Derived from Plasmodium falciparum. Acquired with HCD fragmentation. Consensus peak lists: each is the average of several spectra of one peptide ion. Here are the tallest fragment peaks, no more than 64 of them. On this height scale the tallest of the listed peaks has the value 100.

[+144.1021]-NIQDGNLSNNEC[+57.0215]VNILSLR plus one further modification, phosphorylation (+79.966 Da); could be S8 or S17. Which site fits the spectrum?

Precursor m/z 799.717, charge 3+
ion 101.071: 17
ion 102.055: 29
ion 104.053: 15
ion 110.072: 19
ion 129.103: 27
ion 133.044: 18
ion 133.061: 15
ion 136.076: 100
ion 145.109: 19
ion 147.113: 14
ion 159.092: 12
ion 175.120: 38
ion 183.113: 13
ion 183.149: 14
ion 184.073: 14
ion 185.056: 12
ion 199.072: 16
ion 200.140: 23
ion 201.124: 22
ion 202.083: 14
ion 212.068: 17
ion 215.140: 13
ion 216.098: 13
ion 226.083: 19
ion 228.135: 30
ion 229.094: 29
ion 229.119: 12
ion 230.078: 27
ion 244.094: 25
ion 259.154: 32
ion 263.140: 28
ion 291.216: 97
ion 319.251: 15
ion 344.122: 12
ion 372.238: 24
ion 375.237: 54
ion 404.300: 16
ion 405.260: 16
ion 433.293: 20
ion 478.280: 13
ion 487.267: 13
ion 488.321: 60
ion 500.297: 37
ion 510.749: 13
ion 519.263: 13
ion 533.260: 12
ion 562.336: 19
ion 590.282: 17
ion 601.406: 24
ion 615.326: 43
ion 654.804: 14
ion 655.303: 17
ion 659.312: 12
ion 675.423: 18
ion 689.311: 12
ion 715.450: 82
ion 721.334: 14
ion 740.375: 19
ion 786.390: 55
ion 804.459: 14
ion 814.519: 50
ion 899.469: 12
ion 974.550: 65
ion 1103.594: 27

Evidence: y4 at 488.321, y6 at 715.450 and y8 at 974.550. Fits S8. Does not fit S17. The site turns out to be S8: [+144.1021]-NIQDGNLS[+79.9663]NNEC[+57.0215]VNILSLR.

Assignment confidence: 99%
Peaks accounted for:
101.071	imm Q
102.055	imm E
133.044	imm C(cam)
145.109	whole tag
175.120	y1
259.154	b1
372.238	b2
375.237	y3
488.321	y4
500.297	b3
601.406	y5
615.326	b4
715.450	y6
786.390	b6
814.519	y7
899.469	b7
974.550	y8
1103.594	y9